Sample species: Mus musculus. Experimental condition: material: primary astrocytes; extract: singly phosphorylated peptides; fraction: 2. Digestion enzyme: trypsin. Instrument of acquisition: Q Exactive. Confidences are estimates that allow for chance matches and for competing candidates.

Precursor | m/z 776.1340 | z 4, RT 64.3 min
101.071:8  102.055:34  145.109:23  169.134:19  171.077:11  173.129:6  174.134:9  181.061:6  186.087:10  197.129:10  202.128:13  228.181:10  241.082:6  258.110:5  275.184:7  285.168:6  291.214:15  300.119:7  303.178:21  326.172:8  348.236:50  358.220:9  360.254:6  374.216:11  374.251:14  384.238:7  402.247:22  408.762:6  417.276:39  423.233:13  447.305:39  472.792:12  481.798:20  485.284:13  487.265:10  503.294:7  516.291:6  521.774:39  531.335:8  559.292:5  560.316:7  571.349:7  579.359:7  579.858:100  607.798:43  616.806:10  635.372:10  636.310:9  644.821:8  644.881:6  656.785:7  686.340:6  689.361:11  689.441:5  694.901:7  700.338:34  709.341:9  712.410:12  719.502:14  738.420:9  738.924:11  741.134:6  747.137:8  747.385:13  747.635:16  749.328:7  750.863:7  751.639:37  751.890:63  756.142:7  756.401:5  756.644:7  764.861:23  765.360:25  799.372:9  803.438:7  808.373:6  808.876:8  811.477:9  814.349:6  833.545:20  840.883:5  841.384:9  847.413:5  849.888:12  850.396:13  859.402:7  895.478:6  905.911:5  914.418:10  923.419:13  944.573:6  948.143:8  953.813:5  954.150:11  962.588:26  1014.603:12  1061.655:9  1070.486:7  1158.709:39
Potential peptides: {"(itraq4)-GTVTGERQS(ph)GDGQESTEPVENK(itraq4)VGK(itraq4)": "99%"}
Precursor error: +1.0 ppm
Share of listed intensity explained: 77%
Residues the ladder does not order: S9-D11, G12-Q13, T16-E17
Marked peaks: [(101.071, "imm. Q"), (102.055, "imm. E"), (145.109, "intact tag"), (169.134, "internal PV-28"), (174.134, "a1"), (186.087, "internal GQ"), (197.129, "internal PV"), (202.128, "b1"), (258.110, "internal QE"), (275.184, "a2"), (285.168, "b2-18"), (291.214, "y1"), (303.178, "b2"), (326.172, "internal EPV"), (348.236, "y2"), (360.254, "y4^2"), (374.251, "a3"), (384.238, "b3-18"), (402.247, "b3"), (408.762, "y5-17^2"), (417.276, "y5^2"), (423.233, "b7^2"), (447.305, "y3"), (472.792, "y6-18^2"), (481.798, "y6^2"), (485.284, "b4-18"), (487.265, "b8^2"), (503.294, "b4"), (516.291, "internal ENK(itraq4)"), (521.774, "b9-98^2"), (531.335, "y7^2"), (560.316, "b5"), (571.349, "y8-17^2"), (579.858, "y8^2"), (607.798, "b11-98^2"), (635.372, "y9-18^2"), (636.310, "b12-98^2"), (656.785, "b11^2"), (689.361, "b6"), (694.901, "y10^2"), (700.338, "b13-98^2"), (712.410, "internal PVENK(itraq4)"), (719.502, "y4"), (738.420, "y11^2"), (738.924, "y11^2+i"), (749.328, "b13^2"), (751.639, "parent-98^4"), (751.890, "parent-98^4+i"), (764.861, "b14-98^2"), (765.360, "b14-98^2+i"), (808.373, "b15-98^2"), (808.876, "b15-98^2+i"), (811.477, "internal PVENK(itraq4)V"), (833.545, "y5"), (895.478, "y14^2"), (923.419, "b17-98^2"), (944.573, "y6-18"), (962.588, "y6"), (1061.655, "y7"), (1158.709, "y8")]